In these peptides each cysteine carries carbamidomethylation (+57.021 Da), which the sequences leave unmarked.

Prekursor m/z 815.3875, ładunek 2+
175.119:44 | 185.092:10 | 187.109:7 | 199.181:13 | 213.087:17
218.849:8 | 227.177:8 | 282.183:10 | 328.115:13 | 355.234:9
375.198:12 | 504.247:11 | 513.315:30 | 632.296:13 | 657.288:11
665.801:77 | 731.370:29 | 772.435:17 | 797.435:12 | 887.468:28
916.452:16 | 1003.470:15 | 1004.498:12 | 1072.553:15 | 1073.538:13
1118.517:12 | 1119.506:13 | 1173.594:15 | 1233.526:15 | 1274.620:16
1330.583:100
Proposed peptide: VSIPDDSGQVQEAER, confident
Mods: none | Molecular formula: C66H108N20O28 | Precursor error: -2.3 ppm | Backbone bonds with an ion: 11 of 14 | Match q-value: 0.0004 | Residues whose order the peaks leave open: V1-S2, G8-Q9, A13-E14
Peaks accounted for: 1330.583 [y12], 665.801 [y12^2+], 175.119 [y1], 731.370 [y6], 213.087 [PD internal], 916.452 [y8], 1003.470 [y9], 1233.526 [y11], 328.115 [PDD internal], 632.296 [y5], 1118.517 [y10], 375.198 [y3], 657.288 [y12-NH3^2+], 504.247 [y4], 185.092 [PD-CO internal], 282.183 [b3-H2O], 187.109 [b2]
Likely co-fragmented peptide: LLQTTNADTASPIQR, 2+, precursor 814.93. Ions: 227.177 [b2], 355.234 [b3], 513.315 [y4], 772.435 [y7], 1173.594 [y11]

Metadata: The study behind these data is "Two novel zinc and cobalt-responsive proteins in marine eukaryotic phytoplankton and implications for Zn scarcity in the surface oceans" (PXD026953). Conditions of this sample: organism: Thalassiosira pseudonana; strain: CCMP1335; material: whole cells; treatment: cobalt added (no zinc); time: log phase; medium: EDTA-buffered trace metal seawater medium. The digestion used trypsin. The mass spectrometer used for acquisition was Q Exactive.